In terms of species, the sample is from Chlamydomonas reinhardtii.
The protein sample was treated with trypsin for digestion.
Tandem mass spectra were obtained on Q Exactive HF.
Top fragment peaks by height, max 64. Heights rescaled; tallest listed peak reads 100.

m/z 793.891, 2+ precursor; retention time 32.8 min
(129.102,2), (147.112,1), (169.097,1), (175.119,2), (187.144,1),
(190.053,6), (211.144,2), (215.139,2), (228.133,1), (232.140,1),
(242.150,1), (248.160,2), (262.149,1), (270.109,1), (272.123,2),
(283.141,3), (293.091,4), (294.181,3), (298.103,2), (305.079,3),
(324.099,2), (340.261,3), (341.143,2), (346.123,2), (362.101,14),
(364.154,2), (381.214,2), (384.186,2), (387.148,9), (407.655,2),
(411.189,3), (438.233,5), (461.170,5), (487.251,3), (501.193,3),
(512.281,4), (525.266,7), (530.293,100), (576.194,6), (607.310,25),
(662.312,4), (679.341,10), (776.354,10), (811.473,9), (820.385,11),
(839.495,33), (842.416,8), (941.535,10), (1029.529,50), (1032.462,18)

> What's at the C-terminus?
The residue is lysine (K).

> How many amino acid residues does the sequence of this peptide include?
15 residues in total.

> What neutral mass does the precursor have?
(m/z − 1.00728) × 2 = 1585.767 Da.

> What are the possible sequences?
(ac)-M(ox)DGVDATPLVPGQTK, 99%

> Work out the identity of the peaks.
147.112 y1+ +K
248.160 y2+ +T
530.293 y5+ +PGQ
839.495 y8+ +PLV
190.053 b1+ +(ac)-M(ox)
305.079 b2+ +D
362.101 b3+ +G
461.170 b4+ +V
576.194 b5+ +D
129.102 y1-H2O+
512.281 y5-H2O+
298.103 b3-CH4SO+
211.144 internal-PL
272.123 internal-DGV
283.141 internal-PGQ
384.186 internal-PGQT
387.148 internal-DGVD

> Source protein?
Ribosome production factor 2 homolog (CHLRE_03g197000v5, A8IWU0), residues 1 to 15.